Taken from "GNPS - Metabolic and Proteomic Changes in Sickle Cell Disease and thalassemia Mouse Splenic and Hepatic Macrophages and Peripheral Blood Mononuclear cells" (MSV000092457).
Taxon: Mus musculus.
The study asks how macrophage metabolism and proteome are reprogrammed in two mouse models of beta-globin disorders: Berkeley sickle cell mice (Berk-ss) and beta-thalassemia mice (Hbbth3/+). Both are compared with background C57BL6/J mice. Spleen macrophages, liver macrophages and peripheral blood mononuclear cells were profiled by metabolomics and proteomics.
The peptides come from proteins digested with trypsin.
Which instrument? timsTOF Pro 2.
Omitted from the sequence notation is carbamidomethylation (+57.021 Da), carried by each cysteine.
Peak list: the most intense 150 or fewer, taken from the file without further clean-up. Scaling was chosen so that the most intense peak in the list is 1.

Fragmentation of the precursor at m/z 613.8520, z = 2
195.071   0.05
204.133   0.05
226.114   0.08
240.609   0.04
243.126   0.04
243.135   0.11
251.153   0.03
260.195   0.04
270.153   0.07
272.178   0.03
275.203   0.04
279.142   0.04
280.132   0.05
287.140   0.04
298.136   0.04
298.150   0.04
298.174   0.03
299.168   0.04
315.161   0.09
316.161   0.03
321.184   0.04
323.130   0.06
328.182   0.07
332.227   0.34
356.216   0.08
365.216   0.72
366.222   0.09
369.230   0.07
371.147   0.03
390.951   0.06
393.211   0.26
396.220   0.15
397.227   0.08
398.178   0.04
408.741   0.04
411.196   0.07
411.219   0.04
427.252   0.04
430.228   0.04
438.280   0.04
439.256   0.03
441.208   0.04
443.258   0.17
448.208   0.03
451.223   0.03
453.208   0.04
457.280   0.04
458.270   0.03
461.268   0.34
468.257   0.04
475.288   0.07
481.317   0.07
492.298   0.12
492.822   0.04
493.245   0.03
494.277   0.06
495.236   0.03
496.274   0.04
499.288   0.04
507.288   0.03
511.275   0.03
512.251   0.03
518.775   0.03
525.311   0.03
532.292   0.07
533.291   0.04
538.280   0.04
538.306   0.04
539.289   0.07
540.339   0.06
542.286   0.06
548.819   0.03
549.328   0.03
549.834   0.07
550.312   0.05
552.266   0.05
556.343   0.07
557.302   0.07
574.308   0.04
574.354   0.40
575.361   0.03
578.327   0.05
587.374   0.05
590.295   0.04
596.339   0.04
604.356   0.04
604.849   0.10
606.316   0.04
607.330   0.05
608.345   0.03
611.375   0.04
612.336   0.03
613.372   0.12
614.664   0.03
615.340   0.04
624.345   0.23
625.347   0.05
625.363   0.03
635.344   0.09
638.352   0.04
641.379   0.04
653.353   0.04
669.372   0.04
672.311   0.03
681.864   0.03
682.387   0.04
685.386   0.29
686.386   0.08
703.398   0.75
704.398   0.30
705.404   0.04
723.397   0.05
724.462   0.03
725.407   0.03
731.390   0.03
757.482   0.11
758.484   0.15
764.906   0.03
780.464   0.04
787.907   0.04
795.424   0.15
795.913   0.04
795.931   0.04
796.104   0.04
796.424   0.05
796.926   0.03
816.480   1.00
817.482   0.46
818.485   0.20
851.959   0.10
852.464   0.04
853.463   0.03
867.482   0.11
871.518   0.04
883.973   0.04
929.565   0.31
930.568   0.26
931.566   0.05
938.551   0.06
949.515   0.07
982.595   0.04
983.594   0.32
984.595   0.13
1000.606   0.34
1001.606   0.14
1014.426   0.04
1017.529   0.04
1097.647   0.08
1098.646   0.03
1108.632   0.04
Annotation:
- 275.203: y2
- 332.227: y3
- 461.268: y4
- 574.354: y5
- 703.398: y6
- 816.480: y7
- 408.741: y7²⁺
- 929.565: y8
- 1000.606: y9
- 1097.647: y10
- 549.328: y10²⁺
- 298.136: b3
- 411.219: b4
- 653.353: b6
- 443.258: y4-H2O
- 556.343: y5-H2O
- 685.386: y6-H2O
- 982.595: y9-H2O
- 492.298: y9-NH3²⁺
- 280.132: b3-H2O
- 393.211: b4-H2O
- 635.344: b6-H2O
- 532.292: b10-NH3²⁺
- 625.347: a6
- 604.849: prec-H2O²⁺
- 243.135: LE internal
- 356.216: LLE internal
- 427.252: ALLE internal
- 575.361: y5 13C
- 686.386: y6-H2O 13C
- 704.398: y6 13C
- 705.404: y6 13C2
- 817.482: y7 13C
- 818.485: y7 13C2
- 930.568: y8 13C
- 931.566: y8 13C2
- 1001.606: y9 13C
- 1098.646: y10 13C
Matches:
- EPALLELEGKK - high, 99%
Mods: none
Molecular formula: C55H95N13O18
Mass error: -1.9 ppm
Share of listed intensity explained: 51%
Bond coverage: 9 of 10
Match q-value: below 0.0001
Organism: Mus musculus
Order not fixed by the main ion series: none
Probably co-isolated: KNPQAVLDVLK (2+), giving y2 260.195, b4 468.257, b5 539.289, y5 587.374, y7 757.482